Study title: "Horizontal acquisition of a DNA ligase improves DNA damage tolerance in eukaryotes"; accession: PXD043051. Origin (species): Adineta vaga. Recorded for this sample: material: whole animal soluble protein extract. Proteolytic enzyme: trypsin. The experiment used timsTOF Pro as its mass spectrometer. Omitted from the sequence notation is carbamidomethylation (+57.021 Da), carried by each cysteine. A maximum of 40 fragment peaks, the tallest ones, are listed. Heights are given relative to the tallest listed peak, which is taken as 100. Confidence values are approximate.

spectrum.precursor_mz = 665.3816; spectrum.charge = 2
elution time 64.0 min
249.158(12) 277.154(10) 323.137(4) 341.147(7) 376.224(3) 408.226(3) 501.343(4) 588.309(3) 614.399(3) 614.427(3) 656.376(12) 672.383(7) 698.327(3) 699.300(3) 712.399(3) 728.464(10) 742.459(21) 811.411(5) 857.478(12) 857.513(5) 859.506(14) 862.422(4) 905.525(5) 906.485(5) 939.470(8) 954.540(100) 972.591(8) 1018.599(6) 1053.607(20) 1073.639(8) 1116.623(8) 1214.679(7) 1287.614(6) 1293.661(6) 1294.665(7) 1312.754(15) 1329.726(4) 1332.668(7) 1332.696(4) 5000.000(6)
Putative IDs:
* QQTLMNIQLLK, probability 99%
Mods: none
Molecular formula: C58H104N16O17S
Calculated mass: 1328.7486 Da
Mass error: +0.0 ppm
Bonds covered: 6 of 10
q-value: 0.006
Measured neutral mass: 1328.749 Da
Order not fixed by the main ion series: Q8-K11
Fragment matches: 859.506 y_7, 656.376 precursor-H2O(2+), 728.464 y_6, 1073.639 y_9, 972.591 y_8, 939.470 b_8-H2O, 341.147 b_3-NH3, 811.411 b_7-H2O, 501.343 y_4, 698.327 b_6-H2O, 614.427 y_5